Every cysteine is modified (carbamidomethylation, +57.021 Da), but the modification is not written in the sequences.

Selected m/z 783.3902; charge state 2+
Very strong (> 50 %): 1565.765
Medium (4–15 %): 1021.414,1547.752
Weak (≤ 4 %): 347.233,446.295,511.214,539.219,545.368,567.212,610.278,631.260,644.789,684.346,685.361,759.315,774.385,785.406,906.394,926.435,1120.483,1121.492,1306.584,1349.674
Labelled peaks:
p+ 1565.765
b8+ 1021.414
p-H2O++ 774.385
b8++ 511.214
b9+ 1120.483
b11+ 1306.584
y4+ 446.295
b7+ 906.394
y3+ 347.233
b10++ 610.278
y5+ 545.368
b5+ 631.260
b6+ 759.315
b11-H2O++ 644.789
Assignment: RCQGEQFDVVSIK (almost certain, 99%)
Calculated mass: 1564.7668 Da
Error: -0.6 ppm
Intensity explained: 85%
Cleavages seen: 7 of 12
Observed mass: 1564.766 Da
Stretches of unproven order: R1-E5, I12-K13

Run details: The peptides result from digestion with trypsin. MS used: timsTOF Pro.